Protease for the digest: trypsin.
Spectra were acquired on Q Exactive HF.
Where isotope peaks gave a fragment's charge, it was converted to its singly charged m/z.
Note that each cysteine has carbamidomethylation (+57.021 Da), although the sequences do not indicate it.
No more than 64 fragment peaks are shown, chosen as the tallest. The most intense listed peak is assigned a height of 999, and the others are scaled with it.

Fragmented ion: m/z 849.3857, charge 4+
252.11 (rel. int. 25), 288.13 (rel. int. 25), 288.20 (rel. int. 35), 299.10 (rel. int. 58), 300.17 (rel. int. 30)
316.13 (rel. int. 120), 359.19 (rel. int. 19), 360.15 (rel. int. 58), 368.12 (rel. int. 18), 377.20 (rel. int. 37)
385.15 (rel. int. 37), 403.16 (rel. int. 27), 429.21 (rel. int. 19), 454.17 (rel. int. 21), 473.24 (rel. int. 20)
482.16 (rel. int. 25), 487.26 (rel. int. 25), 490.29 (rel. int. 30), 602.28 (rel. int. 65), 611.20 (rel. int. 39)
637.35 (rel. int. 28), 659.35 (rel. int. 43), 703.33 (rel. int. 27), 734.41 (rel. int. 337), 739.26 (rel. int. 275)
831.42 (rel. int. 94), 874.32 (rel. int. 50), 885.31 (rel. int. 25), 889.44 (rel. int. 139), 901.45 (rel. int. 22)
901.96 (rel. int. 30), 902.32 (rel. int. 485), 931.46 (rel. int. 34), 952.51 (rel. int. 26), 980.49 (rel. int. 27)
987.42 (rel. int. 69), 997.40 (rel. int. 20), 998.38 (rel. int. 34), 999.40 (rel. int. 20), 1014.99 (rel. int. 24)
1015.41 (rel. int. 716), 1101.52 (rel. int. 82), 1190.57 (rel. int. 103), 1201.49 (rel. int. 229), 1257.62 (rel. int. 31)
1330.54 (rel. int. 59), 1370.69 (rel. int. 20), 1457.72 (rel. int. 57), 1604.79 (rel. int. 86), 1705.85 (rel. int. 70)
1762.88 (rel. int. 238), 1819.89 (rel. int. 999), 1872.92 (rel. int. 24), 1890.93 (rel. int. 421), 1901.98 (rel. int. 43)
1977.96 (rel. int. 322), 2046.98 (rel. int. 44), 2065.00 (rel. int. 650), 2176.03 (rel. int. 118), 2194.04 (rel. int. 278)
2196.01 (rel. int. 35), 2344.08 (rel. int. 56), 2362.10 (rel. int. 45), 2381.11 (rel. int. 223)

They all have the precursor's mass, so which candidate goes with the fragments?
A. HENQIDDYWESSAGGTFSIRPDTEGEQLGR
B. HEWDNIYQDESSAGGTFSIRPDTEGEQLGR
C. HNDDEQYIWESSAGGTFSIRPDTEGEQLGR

It is C, HNDDEQYIWESSAGGTFSIRPDTEGEQLGR. b and y ions with a match: 18 for A, 16 for B and 23 for C.

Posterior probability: 0.99
Annotated peaks: 252.11 -> b2 | 288.13 -> internal-WE-CO | 300.17 -> internal-IW | 316.13 -> internal-WE | 385.15 -> internal-WES-H2O | 403.16 -> internal-WES | 429.21 -> internal-IWE | 454.17 -> a4 | 482.16 -> b4 | 611.20 -> b5 | 659.35 -> y6 | 739.26 -> b6 | 885.31 -> b7-NH3 | 889.44 -> y8 | 901.45 -> y17-H2O(2+) | 902.32 -> b7 | 980.49 -> y19-H2O(2+) | 987.42 -> a8 | 997.40 -> b8-H2O | 998.38 -> b8-NH3 | 1015.41 -> b8 | 1101.52 -> y10 | 1190.57 -> y22(2+) | 1201.49 -> b9 | 1257.62 -> y11 | 1330.54 -> b10 | 1370.69 -> y12 | 1457.72 -> y13 | 1604.79 -> y14 | 1705.85 -> y15 | 1762.88 -> y16 | 1819.89 -> y17 | 1872.92 -> y18-H2O | 1890.93 -> y18 | 1977.96 -> y19 | 2046.98 -> y20-H2O | 2065.00 -> y20 | 2176.03 -> y21-H2O | 2194.04 -> y21 | 2362.10 -> y22-H2O